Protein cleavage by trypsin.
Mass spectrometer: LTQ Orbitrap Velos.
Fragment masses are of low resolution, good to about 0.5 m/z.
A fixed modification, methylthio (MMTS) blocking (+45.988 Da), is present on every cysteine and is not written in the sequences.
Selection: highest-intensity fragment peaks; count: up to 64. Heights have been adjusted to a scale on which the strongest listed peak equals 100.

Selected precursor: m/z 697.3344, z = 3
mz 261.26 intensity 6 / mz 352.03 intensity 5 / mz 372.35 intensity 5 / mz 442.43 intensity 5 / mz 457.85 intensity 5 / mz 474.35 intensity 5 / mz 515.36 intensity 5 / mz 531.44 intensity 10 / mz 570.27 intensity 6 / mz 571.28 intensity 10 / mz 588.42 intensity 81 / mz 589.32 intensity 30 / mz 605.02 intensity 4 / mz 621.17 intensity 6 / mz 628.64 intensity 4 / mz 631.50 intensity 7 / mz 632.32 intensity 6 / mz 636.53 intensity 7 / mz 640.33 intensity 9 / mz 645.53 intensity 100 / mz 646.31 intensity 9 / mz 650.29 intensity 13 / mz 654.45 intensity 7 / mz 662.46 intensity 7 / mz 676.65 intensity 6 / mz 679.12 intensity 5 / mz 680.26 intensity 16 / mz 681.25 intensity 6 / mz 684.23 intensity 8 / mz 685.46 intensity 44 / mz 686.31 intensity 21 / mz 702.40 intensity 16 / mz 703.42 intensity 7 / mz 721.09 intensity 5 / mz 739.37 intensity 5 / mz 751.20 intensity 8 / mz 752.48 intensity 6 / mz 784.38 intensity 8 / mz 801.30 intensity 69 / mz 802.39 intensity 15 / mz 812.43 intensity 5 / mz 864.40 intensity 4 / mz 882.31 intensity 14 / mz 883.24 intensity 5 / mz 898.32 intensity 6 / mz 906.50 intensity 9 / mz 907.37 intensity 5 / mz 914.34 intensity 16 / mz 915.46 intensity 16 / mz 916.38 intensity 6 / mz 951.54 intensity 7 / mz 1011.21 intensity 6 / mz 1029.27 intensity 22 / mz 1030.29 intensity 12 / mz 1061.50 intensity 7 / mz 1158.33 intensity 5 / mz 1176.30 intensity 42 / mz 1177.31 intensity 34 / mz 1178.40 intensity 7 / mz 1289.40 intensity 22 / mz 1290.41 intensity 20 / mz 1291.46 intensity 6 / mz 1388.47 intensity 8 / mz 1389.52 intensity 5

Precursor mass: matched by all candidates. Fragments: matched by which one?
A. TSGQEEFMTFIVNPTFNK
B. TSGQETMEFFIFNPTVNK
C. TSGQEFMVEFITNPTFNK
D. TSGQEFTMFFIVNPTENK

TSGQEFTMFFIVNPTENK, listed as D. Matched b and y ions stand at 5 for A, 5 for B, 4 for C and 19 for D.

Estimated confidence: confident
Assignments: y6 702.40, y7 801.30, y8 914.34, y8^2+ 457.85, y9 1061.50, y9^2+ 531.44, y10^2+ 605.02, y12^2+ 721.09, y16^2+ 951.54, b6 650.29, b7 751.20, b8 882.31, b9 1029.27, b9^2+ 515.36, b10 1176.30, b11 1289.40, b11^2+ 645.53, b12 1388.47, b16^2+ 915.46, y5-H2O 570.27, y5-NH3 571.28, y6-H2O 684.23, b9-H2O 1011.21, b10-H2O 1158.33, b16-H2O^2+ 906.50, y5 or b10^2+ 588.42, y6 13C 703.42, y7 13C 802.39, b8 13C 883.24, b9 13C 1030.29, b10 13C 1177.31, b11 13C 1290.41, b12 13C 1389.52